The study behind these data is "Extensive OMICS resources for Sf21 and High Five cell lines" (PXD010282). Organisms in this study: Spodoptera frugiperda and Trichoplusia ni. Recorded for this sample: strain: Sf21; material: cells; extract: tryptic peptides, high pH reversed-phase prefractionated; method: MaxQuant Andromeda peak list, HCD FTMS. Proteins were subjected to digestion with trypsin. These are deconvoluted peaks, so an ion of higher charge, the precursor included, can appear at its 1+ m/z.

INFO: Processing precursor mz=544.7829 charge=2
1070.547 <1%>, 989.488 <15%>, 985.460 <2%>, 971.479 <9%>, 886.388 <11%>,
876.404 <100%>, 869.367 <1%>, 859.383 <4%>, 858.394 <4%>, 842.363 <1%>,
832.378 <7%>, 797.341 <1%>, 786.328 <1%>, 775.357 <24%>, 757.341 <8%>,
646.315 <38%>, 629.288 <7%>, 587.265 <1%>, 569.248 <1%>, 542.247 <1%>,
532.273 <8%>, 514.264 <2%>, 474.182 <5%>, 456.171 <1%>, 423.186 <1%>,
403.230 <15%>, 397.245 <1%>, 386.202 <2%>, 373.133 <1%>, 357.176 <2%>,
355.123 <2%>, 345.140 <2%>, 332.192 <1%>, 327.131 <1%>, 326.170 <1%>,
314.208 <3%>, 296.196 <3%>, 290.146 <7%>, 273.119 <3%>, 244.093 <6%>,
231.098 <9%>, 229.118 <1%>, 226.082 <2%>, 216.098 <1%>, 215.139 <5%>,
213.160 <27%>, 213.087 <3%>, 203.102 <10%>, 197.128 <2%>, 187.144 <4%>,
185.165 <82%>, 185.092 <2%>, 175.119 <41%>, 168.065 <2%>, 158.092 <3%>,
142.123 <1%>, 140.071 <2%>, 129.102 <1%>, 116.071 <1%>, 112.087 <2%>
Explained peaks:
  175.119 y1 +R
  290.146 y2 +D
  403.230 y3 +I
  532.273 y4 +E
  646.315 y5 +N
  775.357 y6 +E
  876.404 y7 +T
  989.488 y8 +L
  213.160 b2 +VL
  314.208 b3 +T
  158.092 y1-NH3
  273.119 y2-NH3
  386.202 y3-NH3
  514.264 y4-H2O
  629.288 y5-NH3
  757.341 y6-H2O
  858.394 y7-H2O
  859.383 y7-NH3
  971.479 y8-H2O
  296.196 b3-H2O
  185.165 a2
  187.144 LT-CO internal
  197.128 LT-H2O internal
  203.102 TE-CO internal
  213.087 TE-H2O internal
  215.139 LT internal
  216.098 EN-CO internal
  226.082 EN-H2O internal
  229.118 ID internal
  231.098 TE internal
  244.093 EN internal
  327.131 TEN-H2O internal
  345.140 TEN internal
  355.123 ENE-H2O internal
  357.176 NEI internal
  373.133 ENE internal
  474.182 TENE internal
  112.087 immonium R-NH3
Suggested sequence: VLTENEIDR (confidence 0.99)
Elemental formula: C45H77N13O18
Share of listed intensity explained: 91%
Backbone bonds with an ion: 8 of 8
Observed mass: 1087.551 Da
Stretches of unproven order: none